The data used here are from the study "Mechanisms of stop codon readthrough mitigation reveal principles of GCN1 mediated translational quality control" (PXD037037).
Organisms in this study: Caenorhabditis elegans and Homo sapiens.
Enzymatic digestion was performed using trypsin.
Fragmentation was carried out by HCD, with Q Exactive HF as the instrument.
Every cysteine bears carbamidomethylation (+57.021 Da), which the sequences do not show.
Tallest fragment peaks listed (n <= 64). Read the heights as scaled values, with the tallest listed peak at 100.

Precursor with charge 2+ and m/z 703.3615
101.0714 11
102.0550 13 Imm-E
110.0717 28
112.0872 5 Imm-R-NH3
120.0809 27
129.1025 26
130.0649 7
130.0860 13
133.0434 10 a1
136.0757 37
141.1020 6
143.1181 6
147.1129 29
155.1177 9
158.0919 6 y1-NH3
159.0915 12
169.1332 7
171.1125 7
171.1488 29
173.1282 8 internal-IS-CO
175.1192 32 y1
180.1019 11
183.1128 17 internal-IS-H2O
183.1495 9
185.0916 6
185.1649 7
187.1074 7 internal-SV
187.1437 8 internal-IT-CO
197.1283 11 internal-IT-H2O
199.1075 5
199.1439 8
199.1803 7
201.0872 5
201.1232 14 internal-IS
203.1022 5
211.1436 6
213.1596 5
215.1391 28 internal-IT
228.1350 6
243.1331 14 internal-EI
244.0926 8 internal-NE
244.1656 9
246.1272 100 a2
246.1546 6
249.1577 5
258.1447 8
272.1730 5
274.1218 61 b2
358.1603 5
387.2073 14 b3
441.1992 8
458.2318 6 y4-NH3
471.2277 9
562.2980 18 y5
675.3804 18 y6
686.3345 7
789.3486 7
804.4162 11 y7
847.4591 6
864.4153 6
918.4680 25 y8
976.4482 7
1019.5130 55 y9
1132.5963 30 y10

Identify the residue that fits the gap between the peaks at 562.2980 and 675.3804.
The gap comes to 113.0824. The residue that fits is leucine or isoleucine (L/I), residue mass 113.0841.

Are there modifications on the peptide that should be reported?
No.

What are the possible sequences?
CLITNEISNSVR 99%

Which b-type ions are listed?
b2 and b3.

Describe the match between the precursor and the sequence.
A theoretical m/z of 703.3588 puts the error at +3.8 ppm.

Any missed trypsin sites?
No site was missed.

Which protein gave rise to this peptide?
glycogenin glucosyltransferase (gyg-2, O45819, Caenorhabditis elegans), residues 36 to 47.